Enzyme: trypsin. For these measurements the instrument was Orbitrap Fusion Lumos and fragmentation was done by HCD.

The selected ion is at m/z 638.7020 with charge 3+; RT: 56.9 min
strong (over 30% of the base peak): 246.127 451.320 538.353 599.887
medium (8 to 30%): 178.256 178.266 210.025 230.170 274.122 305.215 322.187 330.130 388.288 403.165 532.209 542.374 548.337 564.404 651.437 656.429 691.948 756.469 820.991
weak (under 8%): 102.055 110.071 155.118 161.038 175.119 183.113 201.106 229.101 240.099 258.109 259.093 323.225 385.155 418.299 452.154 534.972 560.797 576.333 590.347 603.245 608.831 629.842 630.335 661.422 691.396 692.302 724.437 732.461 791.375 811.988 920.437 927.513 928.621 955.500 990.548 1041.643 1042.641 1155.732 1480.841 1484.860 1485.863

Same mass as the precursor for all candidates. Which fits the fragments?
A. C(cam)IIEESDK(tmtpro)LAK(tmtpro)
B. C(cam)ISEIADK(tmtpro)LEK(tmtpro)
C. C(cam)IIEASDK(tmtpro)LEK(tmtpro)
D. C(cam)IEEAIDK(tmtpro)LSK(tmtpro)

The answer is C(cam)IEEAIDK(tmtpro)LSK(tmtpro), option D. In terms of matched b and y ions, the counts are 3 for A, 3 for B, 3 for C and 13 for D.

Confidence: near certain
Assigned peaks: {"451.320": "y1 +K(tmtpro)", "538.353": "y2 +S", "651.437": "y3 +L", "542.374": "y4^2 +K(tmtpro)", "599.887": "y5^2 +D", "656.429": "y6^2 +I", "691.948": "y7^2 +A", "756.469": "y8^2 +E", "820.991": "y9^2 +E", "274.122": "b2 +C(cam)I", "403.165": "b3 +E", "532.209": "b4 +E", "603.245": "b5 +A", "811.988": "y9-H2O^2", "385.155": "b3-H2O", "246.127": "a2", "259.093": "EE internal", "330.130": "EEA internal", "548.337": "DK(tmtpro) internal", "661.422": "IDK(tmtpro) internal", "732.461": "AIDK(tmtpro) internal", "102.055": "imm E", "305.215": "whole tag"}